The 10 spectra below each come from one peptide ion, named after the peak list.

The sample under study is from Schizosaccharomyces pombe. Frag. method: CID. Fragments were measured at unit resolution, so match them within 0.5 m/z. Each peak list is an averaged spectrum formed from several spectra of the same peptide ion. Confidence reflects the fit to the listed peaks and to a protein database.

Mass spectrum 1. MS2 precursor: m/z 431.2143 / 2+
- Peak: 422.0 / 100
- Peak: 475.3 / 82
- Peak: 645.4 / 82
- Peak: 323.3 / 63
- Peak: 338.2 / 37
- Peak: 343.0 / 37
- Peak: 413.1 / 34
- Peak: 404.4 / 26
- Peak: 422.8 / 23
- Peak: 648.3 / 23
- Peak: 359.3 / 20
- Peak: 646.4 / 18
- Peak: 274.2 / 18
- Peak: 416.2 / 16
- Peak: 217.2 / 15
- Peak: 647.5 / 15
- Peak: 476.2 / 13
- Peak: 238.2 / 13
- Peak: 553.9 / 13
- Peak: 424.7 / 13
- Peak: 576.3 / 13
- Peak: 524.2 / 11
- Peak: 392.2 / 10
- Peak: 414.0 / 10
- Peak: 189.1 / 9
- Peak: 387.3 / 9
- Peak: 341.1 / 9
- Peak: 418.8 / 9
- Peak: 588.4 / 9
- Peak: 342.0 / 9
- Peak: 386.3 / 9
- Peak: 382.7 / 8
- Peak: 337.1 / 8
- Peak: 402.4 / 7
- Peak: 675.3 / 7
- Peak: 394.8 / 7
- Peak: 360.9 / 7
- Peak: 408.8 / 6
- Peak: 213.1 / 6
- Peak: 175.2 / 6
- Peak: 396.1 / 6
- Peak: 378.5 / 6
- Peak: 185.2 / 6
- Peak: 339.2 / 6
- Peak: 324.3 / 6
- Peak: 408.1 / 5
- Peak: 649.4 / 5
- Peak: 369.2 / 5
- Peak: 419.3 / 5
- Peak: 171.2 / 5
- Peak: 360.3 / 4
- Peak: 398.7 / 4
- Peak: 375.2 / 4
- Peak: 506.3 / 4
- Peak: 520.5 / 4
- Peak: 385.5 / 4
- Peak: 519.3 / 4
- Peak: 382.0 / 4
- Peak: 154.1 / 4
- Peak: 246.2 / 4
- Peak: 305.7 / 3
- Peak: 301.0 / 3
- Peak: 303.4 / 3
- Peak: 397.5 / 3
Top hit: SEGIHYR (confident)
Backbone bonds with an ion: 5 of 6
Source protein: AP-1 complex subunit mu-1 (apm1, Q9HFE5)
Protein positions: 160-166
Peak assignments: y_1 (175.2) | a_2 (189.1) | b_2 (217.2) | a_3 (246.2) | b_3 (274.2) | y_5^2 (323.3) | y_2 (338.2) | b_4-H2O (369.2) | b_4 (387.3) | precursor-H2O^2 (422.0) | y_3 (475.3) | y_3 isotope (476.2) | b_5-H2O (506.3) | b_5 (524.2) | y_4 (588.4) | y_5 (645.4) | y_5 isotope (646.4)

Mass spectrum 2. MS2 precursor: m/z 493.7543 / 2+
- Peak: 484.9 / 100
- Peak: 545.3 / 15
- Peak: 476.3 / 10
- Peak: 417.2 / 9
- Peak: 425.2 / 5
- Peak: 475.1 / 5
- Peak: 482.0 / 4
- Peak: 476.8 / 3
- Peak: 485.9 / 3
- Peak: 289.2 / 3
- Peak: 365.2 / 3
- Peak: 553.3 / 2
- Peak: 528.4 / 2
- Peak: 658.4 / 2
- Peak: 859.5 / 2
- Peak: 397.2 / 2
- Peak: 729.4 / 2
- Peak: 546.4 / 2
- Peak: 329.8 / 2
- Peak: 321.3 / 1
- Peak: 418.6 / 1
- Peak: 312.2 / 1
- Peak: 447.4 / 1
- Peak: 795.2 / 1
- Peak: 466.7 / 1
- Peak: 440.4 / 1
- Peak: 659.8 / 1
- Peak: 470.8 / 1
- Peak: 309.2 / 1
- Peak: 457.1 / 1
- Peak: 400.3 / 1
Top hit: QEALQQNR (confident)
Backbone bonds with an ion: 5 of 7
Source protein: Pre-mRNA-splicing factor spp42 (spp42, O14187)
Protein positions: 1418-1425
Peak assignments: y_2 (289.2) | y_6^2 (365.2) | y_3 (417.2) | b_4-NH3 (425.2) | precursor-H2O^2 (484.9) | y_4-NH3 (528.4) | y_4 (545.3) | y_4 isotope (546.4) | b_5-NH3 (553.3) | y_5 (658.4)

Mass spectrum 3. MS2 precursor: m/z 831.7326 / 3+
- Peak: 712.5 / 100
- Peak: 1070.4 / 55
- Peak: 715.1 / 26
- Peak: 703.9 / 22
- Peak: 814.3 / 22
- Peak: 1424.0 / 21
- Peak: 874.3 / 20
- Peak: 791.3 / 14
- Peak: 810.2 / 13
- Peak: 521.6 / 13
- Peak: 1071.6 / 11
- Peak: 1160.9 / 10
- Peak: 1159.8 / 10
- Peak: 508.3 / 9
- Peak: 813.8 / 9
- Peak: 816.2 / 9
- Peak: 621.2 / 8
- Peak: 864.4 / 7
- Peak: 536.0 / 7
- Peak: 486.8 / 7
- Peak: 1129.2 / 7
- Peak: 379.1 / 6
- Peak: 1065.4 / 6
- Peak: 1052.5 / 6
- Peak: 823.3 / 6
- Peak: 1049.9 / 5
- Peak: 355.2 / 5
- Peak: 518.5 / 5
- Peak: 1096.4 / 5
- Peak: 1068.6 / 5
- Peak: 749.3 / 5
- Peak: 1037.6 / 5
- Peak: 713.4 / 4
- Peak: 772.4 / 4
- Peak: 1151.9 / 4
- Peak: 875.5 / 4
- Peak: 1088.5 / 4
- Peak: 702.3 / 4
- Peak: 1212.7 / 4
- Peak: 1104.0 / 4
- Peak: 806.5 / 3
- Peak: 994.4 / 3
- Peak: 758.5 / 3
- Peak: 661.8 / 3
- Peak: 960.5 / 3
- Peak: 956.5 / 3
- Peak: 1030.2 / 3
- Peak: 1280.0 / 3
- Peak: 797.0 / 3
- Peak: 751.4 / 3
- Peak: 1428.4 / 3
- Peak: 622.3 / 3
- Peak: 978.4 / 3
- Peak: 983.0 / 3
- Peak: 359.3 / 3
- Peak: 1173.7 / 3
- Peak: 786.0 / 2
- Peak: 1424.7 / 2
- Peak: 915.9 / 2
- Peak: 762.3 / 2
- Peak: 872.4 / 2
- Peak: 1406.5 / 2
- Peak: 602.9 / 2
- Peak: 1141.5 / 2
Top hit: IPEYQDQPVPNFSNGWLEGFR (confident)
Backbone bonds with an ion: 9 of 20
Source protein: ARS-binding protein 1 (abp1, P49777)
Protein positions: 115-135
Peak assignments: y_3 (379.1) | y_4 (508.3) | y_5 (621.2) | y_5 isotope (622.3) | y_12^2 (712.5) | b_12^2 (715.1) | b_13-H2O^2 (749.3) | y_14^2 (810.2) | y_7 (864.4) | b_7 or y_15^2 (874.3) | y_8 (978.4) | b_9-H2O (1052.5) | y_9 (1065.4) | b_9 (1070.4) | b_9 isotope (1071.6) | b_20^2 (1159.8)

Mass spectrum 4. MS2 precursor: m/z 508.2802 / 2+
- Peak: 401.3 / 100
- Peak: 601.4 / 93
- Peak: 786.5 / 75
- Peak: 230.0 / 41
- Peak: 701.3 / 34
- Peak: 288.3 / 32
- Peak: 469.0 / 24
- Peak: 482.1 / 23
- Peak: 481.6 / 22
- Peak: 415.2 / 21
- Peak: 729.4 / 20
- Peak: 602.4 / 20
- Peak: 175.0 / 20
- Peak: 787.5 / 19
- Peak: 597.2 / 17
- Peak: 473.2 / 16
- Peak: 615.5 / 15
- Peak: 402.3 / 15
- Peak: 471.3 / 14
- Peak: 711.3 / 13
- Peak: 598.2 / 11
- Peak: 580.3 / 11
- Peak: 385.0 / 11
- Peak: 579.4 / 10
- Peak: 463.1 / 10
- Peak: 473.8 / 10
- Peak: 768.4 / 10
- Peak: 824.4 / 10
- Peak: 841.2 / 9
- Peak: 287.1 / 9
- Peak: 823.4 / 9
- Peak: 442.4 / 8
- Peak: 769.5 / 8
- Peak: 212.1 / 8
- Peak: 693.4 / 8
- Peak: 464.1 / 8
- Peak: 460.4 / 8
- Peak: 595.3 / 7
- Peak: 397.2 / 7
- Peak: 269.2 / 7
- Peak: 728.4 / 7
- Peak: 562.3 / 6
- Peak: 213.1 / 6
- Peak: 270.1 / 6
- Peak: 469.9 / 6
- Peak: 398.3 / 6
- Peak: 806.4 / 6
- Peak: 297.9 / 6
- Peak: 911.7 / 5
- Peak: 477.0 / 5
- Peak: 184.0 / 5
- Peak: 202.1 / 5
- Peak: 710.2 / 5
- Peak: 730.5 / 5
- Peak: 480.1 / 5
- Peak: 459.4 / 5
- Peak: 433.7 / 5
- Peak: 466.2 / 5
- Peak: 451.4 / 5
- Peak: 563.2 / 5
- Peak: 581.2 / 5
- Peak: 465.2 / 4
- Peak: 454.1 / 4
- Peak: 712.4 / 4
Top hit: NDGQTVLLR (confident)
Backbone bonds with an ion: 7 of 8
Source protein: Aspartate--tRNA ligase, cytoplasmic (dps1, O74407)
Protein positions: 102-110
Peak assignments: y_1 (175.0) | a_2 (202.1) | b_2-H2O (212.1) | b_2 (230.0) | b_3-H2O (269.2) | b_3 (287.1) | y_2 (288.3) | b_4-H2O (397.2) | y_3 (401.3) | y_3 isotope (402.3) | b_4 (415.2) | y_8^2 (451.4) | b_6-H2O (597.2) | y_5 (601.4) | y_5 isotope (602.4) | b_7-NH3 (711.3) | b_7 (728.4) | y_6 (729.4) | y_6 isotope (730.5) | y_7-H2O (768.4) | y_7 (786.5) | y_7 isotope (787.5) | b_8-H2O (823.4) | b_8-NH3 (824.4)

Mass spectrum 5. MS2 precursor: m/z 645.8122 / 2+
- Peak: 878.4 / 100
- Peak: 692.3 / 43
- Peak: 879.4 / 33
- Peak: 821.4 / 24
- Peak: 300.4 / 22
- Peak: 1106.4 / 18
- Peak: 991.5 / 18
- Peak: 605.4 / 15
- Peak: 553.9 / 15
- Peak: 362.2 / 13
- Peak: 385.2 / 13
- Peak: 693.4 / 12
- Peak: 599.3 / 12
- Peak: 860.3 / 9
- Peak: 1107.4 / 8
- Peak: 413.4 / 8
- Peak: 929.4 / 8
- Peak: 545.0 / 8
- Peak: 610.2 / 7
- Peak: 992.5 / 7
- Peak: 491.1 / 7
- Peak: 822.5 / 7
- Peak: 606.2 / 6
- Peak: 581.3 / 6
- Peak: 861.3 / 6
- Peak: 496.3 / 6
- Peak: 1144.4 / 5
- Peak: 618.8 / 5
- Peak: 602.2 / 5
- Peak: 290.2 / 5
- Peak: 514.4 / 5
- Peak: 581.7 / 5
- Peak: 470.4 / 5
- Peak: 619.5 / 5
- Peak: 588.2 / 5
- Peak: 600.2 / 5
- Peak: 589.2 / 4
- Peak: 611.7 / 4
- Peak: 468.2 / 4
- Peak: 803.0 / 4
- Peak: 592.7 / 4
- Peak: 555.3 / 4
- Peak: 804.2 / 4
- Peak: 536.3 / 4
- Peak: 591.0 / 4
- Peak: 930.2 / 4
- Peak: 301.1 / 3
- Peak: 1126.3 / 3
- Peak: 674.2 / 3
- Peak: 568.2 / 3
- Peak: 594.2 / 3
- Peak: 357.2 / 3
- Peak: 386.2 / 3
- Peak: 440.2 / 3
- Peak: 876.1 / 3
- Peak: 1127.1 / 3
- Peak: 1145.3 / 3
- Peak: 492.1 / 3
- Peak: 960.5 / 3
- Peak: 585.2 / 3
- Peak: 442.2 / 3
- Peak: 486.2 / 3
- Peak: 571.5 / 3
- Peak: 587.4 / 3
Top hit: LADLGESNESQK (confident)
Backbone bonds with an ion: 7 of 11
Source protein: N-terminal acetyltransferase B complex subunit arm1 (arm1, Q9Y809)
Protein positions: 322-333
Peak assignments: y_3 (362.2) | a_4 (385.2) | b_4 (413.4) | a_5 (442.2) | b_5 (470.4) | y_10^2 (553.9) | b_6-H2O (581.3) | b_6 (599.3) | b_6 isotope (600.2) | y_5 (605.4) | y_6 (692.3) | y_6 isotope (693.4) | y_7 (821.4) | y_7 isotope (822.5) | y_8-H2O (860.3) | y_8 (878.4) | y_8 isotope (879.4) | b_9 (929.4) | y_9 (991.5) | y_9 isotope (992.5) | y_10 (1106.4) | y_10 isotope (1107.4)

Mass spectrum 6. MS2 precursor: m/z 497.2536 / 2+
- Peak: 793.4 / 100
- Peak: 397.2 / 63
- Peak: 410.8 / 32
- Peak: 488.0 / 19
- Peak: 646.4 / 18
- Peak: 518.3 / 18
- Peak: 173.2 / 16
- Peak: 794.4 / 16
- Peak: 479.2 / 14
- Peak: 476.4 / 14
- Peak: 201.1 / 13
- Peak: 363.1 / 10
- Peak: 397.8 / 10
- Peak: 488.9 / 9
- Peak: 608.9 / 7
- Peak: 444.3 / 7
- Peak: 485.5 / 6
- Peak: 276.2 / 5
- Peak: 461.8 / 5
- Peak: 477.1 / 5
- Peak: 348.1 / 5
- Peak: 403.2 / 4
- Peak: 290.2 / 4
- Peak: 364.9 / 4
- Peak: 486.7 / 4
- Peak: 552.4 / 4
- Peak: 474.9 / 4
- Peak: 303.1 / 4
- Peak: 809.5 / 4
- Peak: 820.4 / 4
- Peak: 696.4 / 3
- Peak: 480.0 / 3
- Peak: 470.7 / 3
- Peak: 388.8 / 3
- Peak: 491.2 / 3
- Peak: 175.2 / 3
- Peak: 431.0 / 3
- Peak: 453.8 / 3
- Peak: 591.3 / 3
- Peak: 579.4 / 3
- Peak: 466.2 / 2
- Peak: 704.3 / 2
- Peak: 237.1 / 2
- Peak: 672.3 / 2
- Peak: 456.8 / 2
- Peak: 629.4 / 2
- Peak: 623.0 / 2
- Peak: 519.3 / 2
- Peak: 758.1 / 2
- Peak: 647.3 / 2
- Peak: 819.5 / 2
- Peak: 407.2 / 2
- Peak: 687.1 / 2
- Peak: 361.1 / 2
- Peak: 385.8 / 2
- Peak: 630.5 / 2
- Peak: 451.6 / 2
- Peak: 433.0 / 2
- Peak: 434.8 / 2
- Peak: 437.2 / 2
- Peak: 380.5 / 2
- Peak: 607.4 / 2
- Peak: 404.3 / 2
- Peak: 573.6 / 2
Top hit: SIFQDIDR (confident)
Backbone bonds with an ion: 6 of 7
Source protein: Nuclear envelope protein ndc1 (cut11, O13961)
Protein positions: 336-343
Peak assignments: a_2 (173.2) | y_1 (175.2) | b_2 (201.1) | y_2 (290.2) | b_3 (348.1) | y_6^2 (397.2) | y_3 (403.2) | y_3 isotope (404.3) | b_4 (476.4) | precursor-H2O^2 (488.0) | y_4 (518.3) | y_4 isotope (519.3) | b_5 (591.3) | y_5-NH3 (629.4) | y_5 (646.4) | y_5 isotope (647.3) | b_6 (704.3) | y_6 (793.4) | y_6 isotope (794.4) | b_7 (819.5)

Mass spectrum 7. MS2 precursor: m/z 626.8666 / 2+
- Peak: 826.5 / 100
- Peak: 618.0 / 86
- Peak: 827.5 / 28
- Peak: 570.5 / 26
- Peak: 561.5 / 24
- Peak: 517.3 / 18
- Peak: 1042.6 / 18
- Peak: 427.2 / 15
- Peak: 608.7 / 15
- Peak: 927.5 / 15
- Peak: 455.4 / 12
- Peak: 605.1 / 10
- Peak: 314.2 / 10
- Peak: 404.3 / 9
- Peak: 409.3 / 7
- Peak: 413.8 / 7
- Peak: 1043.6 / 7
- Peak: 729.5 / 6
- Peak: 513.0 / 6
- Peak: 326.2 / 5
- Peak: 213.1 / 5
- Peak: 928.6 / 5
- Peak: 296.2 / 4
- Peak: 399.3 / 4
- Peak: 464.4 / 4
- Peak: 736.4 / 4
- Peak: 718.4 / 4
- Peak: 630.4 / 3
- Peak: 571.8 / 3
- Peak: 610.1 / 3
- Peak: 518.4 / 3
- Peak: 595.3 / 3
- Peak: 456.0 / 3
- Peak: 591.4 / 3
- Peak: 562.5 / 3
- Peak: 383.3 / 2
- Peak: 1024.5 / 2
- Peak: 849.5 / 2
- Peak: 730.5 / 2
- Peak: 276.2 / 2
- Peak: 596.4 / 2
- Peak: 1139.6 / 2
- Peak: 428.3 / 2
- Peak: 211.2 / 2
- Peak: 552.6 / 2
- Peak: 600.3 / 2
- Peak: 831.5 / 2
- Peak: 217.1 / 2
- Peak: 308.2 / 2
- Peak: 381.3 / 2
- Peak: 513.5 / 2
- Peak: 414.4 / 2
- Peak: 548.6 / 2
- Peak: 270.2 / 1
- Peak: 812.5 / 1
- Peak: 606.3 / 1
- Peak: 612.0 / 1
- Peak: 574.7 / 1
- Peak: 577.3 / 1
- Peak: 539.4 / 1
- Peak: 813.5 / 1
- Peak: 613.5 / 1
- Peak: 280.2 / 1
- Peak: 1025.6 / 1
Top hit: LPDTPVIIQTR (confident)
Backbone bonds with an ion: 9 of 10
Source protein: Large ribosomal subunit protein uL15B (rpl2801, P57728)
Protein positions: 117-127
Peak assignments: y_2 (276.2) | b_3 (326.2) | a_4 (399.3) | y_3 (404.3) | b_4-H2O (409.3) | y_7^2 (413.8) | b_4 (427.2) | b_4 isotope (428.3) | y_8-H2O^2 (455.4) | y_8^2 (464.4) | y_4 (517.3) | y_4 isotope (518.4) | y_10-H2O^2 (561.5) | y_10^2 (570.5) | a_6 (595.3) | precursor-H2O^2 (618.0) | y_5 (630.4) | b_7-H2O (718.4) | y_6 (729.5) | y_6 isotope (730.5) | b_7 (736.4) | y_7 (826.5) | y_7 isotope (827.5) | b_8 (849.5) | y_8 (927.5) | y_8 isotope (928.6) | y_9-H2O (1024.5) | y_9 (1042.6) | y_9 isotope (1043.6)

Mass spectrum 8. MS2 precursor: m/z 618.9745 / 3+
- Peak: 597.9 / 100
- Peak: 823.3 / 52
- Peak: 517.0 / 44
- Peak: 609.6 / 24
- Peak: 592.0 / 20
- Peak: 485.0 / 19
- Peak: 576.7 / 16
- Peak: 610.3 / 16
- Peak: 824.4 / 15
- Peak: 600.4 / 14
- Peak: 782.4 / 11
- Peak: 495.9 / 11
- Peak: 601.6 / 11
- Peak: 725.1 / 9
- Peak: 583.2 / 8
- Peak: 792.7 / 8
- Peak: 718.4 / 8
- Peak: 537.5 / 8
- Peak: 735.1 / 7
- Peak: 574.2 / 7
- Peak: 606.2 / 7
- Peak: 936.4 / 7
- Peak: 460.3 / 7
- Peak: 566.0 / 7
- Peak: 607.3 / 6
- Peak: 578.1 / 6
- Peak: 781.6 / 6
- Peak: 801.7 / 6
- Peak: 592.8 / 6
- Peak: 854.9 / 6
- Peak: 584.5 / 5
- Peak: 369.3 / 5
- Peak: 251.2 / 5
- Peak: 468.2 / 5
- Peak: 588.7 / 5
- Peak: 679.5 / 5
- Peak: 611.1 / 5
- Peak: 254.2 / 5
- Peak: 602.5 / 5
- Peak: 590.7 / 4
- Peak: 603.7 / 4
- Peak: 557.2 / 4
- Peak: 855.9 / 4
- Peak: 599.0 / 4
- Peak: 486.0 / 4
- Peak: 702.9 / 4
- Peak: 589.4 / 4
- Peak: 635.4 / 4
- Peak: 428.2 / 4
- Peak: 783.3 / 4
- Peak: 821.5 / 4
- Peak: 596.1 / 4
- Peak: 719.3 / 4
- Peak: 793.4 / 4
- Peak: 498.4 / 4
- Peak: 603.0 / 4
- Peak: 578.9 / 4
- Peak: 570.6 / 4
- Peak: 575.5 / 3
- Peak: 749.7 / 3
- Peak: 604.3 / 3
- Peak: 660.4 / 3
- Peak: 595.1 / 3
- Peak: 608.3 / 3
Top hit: RPDEPIDLHM(ox)VEIM(ox)K (confident)
Backbone bonds with an ion: 7 of 14
Source protein: T-complex protein 1 subunit zeta (cct6, O94515)
Protein positions: 179-193
Peak assignments: b_2 (254.2) | y_8^2 (517.0) | b_5 (595.1) | y_5 (635.4) | b_12^2 (725.1) | y_6 (782.4) | y_6 isotope (783.3) | y_13-H2O^2 or y_13-NH3^2 (792.7) | b_7 (823.3) | b_7 isotope (824.4) | b_8 (936.4)

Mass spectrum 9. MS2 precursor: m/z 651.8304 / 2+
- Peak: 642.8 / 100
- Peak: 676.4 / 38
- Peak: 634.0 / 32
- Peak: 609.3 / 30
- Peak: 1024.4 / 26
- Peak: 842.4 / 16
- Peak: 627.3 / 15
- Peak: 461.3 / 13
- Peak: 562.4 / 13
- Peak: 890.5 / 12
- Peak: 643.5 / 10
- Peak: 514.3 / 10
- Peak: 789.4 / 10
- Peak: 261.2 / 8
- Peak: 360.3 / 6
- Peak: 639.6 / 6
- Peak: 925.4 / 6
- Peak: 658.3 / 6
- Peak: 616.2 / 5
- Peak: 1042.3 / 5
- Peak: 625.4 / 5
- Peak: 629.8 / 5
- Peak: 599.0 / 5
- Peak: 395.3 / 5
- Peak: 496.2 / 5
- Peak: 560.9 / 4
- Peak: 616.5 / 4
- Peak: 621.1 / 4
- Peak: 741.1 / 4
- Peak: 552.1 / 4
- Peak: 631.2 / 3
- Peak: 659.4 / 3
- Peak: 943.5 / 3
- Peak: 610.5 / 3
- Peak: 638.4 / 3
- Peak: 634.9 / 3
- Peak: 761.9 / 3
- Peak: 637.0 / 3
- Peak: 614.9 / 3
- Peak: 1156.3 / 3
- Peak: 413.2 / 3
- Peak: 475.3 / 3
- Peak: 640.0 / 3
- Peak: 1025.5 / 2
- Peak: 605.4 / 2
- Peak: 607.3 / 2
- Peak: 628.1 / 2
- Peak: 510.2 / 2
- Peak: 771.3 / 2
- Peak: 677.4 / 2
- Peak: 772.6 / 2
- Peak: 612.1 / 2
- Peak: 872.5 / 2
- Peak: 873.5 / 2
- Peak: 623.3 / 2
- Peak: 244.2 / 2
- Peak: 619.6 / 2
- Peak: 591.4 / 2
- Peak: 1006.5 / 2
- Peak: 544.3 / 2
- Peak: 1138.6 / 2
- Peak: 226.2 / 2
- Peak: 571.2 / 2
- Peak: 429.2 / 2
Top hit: Q(pyro)ATETINTTVNK (confident)
Backbone bonds with an ion: 8 of 11
Source protein: Reticulon-like protein 1 (rtn1, P53694)
Protein positions: 297-308
Peak assignments: y_2 (261.2) | y_3 (360.3) | b_4 (413.2) | y_4 (461.3) | b_5-H2O (496.2) | b_5 (514.3) | y_10^2 (560.9) | y_5 (562.4) | b_6-H2O (609.3) | b_6 (627.3) | precursor-H2O^2 (642.8) | y_6-H2O (658.3) | y_6 (676.4) | y_6 isotope (677.4) | y_7 (789.4) | b_8 (842.4) | y_8-H2O (872.5) | y_8 (890.5) | b_9-H2O (925.4) | b_9 (943.5) | b_10-H2O (1024.4) | b_11-H2O (1138.6)

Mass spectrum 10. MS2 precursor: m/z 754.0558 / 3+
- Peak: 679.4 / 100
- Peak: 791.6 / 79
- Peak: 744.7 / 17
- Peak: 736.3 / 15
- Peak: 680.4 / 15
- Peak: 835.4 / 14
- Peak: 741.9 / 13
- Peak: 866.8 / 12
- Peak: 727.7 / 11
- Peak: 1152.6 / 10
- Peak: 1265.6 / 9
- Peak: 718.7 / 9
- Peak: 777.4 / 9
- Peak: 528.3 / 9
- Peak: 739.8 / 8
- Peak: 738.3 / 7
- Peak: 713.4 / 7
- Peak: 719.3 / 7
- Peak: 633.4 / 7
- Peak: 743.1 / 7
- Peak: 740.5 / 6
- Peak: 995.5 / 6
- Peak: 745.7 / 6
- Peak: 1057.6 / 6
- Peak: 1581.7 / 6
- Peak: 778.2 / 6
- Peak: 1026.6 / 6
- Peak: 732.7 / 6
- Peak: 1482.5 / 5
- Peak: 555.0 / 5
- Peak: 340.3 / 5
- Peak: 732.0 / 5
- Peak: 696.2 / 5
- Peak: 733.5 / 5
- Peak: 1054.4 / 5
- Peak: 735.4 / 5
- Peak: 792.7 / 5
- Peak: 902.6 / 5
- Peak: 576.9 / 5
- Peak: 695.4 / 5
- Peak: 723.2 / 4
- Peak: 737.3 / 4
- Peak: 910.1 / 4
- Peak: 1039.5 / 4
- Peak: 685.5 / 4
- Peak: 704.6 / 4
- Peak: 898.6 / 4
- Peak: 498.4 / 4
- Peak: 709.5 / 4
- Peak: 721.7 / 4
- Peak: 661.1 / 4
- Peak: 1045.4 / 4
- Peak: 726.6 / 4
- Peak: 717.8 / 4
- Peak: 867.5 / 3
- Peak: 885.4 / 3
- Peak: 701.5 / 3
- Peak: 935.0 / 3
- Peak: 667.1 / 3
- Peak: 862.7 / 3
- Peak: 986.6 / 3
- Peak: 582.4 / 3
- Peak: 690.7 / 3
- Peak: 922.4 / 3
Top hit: LEDVAPISDVIIC(cam)GVPSANYK (confident)
Backbone bonds with an ion: 12 of 20
Source protein: Methylenetetrahydrofolate dehydrogenase [NAD(+)] (mtd1, Q9P786)
Protein positions: 237-257
Peak assignments: y_9^2 (498.4) | b_5 (528.3) | y_10^2 (555.0) | b_11^2 (576.9) | y_5 (582.4) | b_12^2 (633.4) | y_6 (679.4) | y_6 isotope (680.4) | b_13^2 (713.4) | y_13^2 (718.7) | b_7 (738.3) | b_14^2 (741.9) | b_15^2 (791.6) | y_8 (835.4) | y_16^2 (866.8) | y_17^2 (902.6) | b_9-H2O (922.4) | y_9 (995.5) | b_10 (1039.5) | b_20^2 (1057.6) | b_11 (1152.6) | b_12 (1265.6) | b_15 (1581.7)